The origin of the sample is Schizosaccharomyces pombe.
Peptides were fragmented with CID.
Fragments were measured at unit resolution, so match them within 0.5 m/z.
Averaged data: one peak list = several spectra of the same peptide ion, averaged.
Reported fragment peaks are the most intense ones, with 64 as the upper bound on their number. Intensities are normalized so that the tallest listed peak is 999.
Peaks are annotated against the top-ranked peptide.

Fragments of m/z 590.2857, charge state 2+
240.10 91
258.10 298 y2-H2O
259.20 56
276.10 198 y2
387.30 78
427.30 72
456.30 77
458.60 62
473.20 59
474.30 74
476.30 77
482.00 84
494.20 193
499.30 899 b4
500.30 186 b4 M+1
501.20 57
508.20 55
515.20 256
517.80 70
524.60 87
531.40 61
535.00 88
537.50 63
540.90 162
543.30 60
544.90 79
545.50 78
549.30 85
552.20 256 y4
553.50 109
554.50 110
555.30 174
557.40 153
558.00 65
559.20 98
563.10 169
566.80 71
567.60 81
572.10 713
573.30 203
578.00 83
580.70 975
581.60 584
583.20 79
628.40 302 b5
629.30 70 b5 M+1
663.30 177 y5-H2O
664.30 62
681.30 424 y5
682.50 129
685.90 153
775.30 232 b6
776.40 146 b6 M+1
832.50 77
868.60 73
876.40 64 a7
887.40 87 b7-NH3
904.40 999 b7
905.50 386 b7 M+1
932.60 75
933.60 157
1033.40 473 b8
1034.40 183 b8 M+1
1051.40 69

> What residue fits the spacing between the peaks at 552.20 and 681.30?
Measured gap 129.10 versus residue mass 129.04: a match to glutamate (E).

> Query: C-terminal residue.
K, that is, lysine.

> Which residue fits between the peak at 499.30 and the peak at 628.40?
gap=129.10; residue=glutamate (E); residue mass=129.04

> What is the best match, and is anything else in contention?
{"RINDEFEEK": "99%"}

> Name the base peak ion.
The identity of the m/z 904.40 peak is b7: the first 7 residues (RINDEFE), charge 1+.

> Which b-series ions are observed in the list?
b4, b5, b6, b7 and b8.

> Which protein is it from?
Small ribosomal subunit protein mS45 (bot1, O60096), residues 172 to 180.